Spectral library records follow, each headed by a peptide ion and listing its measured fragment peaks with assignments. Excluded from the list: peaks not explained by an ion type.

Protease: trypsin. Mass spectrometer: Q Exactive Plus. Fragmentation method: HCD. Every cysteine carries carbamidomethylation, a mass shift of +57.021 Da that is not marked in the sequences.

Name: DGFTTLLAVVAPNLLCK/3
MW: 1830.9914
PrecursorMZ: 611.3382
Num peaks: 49
129.102 13 y1-H2O
130.086 11 y1-NH3
143.118 19 internal AV-CO
145.061 9 a2
147.113 15 y1
171.113 14 internal AV
171.149 12 internal VV-CO
173.056 11 b2
184.108 9 internal PN-CO
185.128 12 internal LA
187.144 13 internal TL-CO
199.144 10 internal VV
199.181 15 internal LL-CO
212.103 81 internal PN
215.139 17 internal TL
227.175 14 internal LL
228.134 8 internal NL
249.123 7 internal FT
270.180 9 internal AVV
274.121 15 internal LC
283.141 7 internal APN
284.197 9 internal LAV
289.133 12 y2-H2O
298.212 10 internal LLA
307.144 77 y2
320.125 17 b3
325.187 85 internal PNL
341.217 9 internal NLL
372.708 39 y6 2+
396.225 11 internal APNL
403.161 10 b4-H2O
420.228 33 y3
421.171 7 b4
438.271 19 internal PNLL
504.205 9 b5-H2O
533.312 21 y4
598.304 7 internal PNLLC
617.293 18 b6-H2O
635.302 8 b6
647.356 20 y5
727.386 7 y6-NH3
730.378 8 b7-H2O
744.407 100 y6
748.387 7 b7
801.412 20 b8-H2O
815.445 45 y7
819.417 11 b8
914.515 26 y8
1084.623 7 y10
ID confidence: 0.99

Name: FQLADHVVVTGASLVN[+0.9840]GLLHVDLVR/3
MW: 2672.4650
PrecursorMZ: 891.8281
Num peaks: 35
198.087 8 internal GAS-H2O
201.123 12 internal VT
209.140 8 internal HV-CO
216.098 8 internal GAS
230.114 8 internal TGA
237.134 8 internal HV
251.150 8 internal LH
253.093 8 internal DH
276.133 40 b2
286.138 10 internal N[+0.9840]GL
301.187 8 y5 2+
352.161 10 internal DHV
369.716 23 y6 2+
387.270 39 y3
502.299 18 y4
511.313 16 y9 2+
568.823 17 y10 2+
601.367 29 y5
654.344 12 b13-H2O 2+
684.344 9 a6
712.339 19 b6
738.430 36 y6
783.414 16 a7
811.410 33 b7
851.509 21 y7
910.479 30 b8
1009.544 31 b9
1021.617 38 y9
1092.586 8 b10-H2O
1110.592 9 b10
1136.641 100 y10
1235.709 49 y11
1238.642 11 b12
1307.665 21 b13-H2O
1325.686 15 b13
ID confidence: 0.99